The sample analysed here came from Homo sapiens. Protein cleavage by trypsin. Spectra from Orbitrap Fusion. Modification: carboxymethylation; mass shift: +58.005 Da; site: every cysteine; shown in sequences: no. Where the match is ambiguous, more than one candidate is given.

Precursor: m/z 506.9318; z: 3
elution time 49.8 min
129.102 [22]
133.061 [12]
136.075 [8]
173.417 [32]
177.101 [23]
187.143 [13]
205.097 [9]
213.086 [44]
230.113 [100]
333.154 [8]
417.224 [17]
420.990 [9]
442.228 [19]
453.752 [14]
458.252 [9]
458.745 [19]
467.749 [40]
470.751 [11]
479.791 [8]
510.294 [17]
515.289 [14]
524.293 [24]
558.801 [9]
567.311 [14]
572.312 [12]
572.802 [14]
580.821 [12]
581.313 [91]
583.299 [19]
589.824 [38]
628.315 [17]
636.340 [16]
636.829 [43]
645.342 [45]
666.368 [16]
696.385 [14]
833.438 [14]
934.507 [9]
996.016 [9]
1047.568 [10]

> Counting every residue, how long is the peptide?
Number of residues: 13.

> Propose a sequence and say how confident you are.
GFQHLLHTLNQPN - 0.99

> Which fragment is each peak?
133.061 (y1), 177.101 (a2), 205.097 (b2), 213.086 (y2-NH3), 230.113 (y2), 333.154 (b3), 417.224 (b7²⁺), 458.745 (b8-H2O²⁺), 467.749 (b8²⁺), 515.289 (b9-H2O²⁺), 524.293 (b9²⁺), 572.312 (b10-H2O²⁺), 572.802 (b10-NH3²⁺), 581.313 (b10²⁺), 583.299 (b5), 636.340 (b11-H2O²⁺), 636.829 (b11-NH3²⁺), 645.342 (b11²⁺), 696.385 (b6), 833.438 (b7), 1047.568 (b9)

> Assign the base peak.
m/z 230.113 = y2; the last 2 residues (PN), charge 1+.

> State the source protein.
Alpha-1-antiproteinase (SERPINA1, P34955, Bos taurus), residues 117 to 129.